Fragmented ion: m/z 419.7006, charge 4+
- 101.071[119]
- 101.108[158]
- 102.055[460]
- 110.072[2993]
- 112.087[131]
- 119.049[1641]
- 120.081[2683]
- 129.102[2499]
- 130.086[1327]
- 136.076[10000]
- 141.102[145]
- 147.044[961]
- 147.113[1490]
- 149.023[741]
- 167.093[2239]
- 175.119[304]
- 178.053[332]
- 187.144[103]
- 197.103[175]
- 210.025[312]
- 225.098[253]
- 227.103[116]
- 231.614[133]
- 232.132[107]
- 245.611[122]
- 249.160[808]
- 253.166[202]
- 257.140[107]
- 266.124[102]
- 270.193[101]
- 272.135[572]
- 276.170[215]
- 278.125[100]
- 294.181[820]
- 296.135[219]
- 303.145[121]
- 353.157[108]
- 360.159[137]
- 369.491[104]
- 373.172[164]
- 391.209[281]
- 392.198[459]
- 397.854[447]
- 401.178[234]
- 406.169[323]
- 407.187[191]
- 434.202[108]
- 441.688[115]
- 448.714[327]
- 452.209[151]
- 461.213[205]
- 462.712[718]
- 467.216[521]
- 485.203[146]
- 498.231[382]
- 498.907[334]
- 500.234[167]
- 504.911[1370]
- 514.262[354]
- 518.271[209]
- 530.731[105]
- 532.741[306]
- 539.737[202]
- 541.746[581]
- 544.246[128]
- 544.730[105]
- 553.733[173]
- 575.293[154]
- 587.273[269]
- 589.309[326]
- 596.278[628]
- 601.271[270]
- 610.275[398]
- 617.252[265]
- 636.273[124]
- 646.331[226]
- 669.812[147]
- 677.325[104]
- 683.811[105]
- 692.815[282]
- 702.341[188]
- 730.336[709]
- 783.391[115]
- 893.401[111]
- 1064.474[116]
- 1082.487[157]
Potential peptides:
1. YIREDSEH[Carbamidomethyl]ASHFK - 0.75
2. YIREDSEHASH[Carbamidomethyl]FK - 0.15
These differ only in where the modification sits.
Precursor neutral mass: 1674.773 Da
Annotated peaks, assuming the first:
147.113	y_1
294.181	y_2
518.271	y_4
589.309	y_5
783.391	y_6
392.198	y_6++
500.234	y_8++
467.216	y_11+++
504.911	y_12+++
677.325	b_5
893.401	b_7
544.246	b_8++
129.102	y_1-H2O
130.086	y_1-NH3
276.170	y_2-H2O
249.160	a_2
197.103	internal SH-CO
225.098	internal SH
266.124	internal H[Carbamidomethyl]A
270.193	internal IR
278.125	internal ASH-H2O
296.135	internal ASH
353.157	internal H[Carbamidomethyl]AS
401.178	internal RED
514.262	internal IRED
101.108	imm(K)
102.055	imm(E)
110.072	imm(H)
112.087	imm(R-NH3)
120.081	imm(F)
136.076	imm(Y)

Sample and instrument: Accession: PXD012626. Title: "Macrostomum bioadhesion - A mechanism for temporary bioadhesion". The sample analysed here came from Macrostomum lignano. The sample: strain: DV1; material: adhesive footprints. Cleavage enzyme: trypsin. Measured on Q Exactive (HCD).